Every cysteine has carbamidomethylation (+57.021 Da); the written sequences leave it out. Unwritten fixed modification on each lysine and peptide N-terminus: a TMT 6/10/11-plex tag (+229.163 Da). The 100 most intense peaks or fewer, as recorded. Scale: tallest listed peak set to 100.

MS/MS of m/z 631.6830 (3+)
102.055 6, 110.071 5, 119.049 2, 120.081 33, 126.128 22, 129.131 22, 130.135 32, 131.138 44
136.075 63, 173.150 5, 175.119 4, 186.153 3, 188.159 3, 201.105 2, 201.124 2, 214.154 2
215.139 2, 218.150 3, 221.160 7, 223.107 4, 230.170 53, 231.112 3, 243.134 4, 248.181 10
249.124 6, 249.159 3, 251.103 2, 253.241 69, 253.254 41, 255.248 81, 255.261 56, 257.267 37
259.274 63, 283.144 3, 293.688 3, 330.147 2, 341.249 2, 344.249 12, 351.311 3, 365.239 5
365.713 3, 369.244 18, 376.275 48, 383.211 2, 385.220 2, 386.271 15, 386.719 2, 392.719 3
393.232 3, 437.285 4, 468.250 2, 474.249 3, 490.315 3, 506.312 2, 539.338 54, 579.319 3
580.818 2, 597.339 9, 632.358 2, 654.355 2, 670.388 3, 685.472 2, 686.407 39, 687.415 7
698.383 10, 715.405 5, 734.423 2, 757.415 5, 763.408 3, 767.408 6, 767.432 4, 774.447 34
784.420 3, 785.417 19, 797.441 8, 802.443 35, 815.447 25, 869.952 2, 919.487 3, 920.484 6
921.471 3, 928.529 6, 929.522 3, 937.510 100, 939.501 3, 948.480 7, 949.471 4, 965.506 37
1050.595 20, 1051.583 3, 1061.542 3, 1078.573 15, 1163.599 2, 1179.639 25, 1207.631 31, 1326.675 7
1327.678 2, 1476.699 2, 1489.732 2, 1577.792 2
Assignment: RPMTSYLEFYK
Reliability: 99%
Mods: only the fixed ones
Calculated monoisotopic mass: 1892.0272 Da
Precursor error: -0.0 ppm
Share of listed intensity explained: 57%
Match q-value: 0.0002
From protein: HMG box domain-containing protein (MGAL_10B020397, A0A8B6ENN9)
Position in protein: 56-66
Organism: Mytilus galloprovincialis
Measured neutral mass: 1892.027 Da
Interpreted peaks:
376.275  y1+
539.338  y2+
686.407  y3+
815.447  y4+
928.529  y5+
386.271  b1+
715.405  b4+
802.443  b5+
965.506  b6+
1207.631  b8+
797.441  y4-H2O+
580.818  y7-H2O++
597.339  b3-NH3+
698.383  b4-NH3+
785.417  b5-NH3+
392.719  b5-H2O++
948.480  b6-NH3+
474.249  b6-H2O++
687.415  a4+
774.447  a5+
937.510  a6+
1179.639  a8+
330.147  internal PMT
102.055  imm E
120.081  imm F
136.075  imm Y
230.170  cleaved tag
126.128  reporter ion
129.131  reporter ion
130.135  reporter ion
131.138  reporter ion

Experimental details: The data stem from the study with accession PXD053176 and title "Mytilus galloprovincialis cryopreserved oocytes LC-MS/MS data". Sample origin: Mytilus galloprovincialis. Digested with trypsin. Data acquired on LTQ Orbitrap Elite.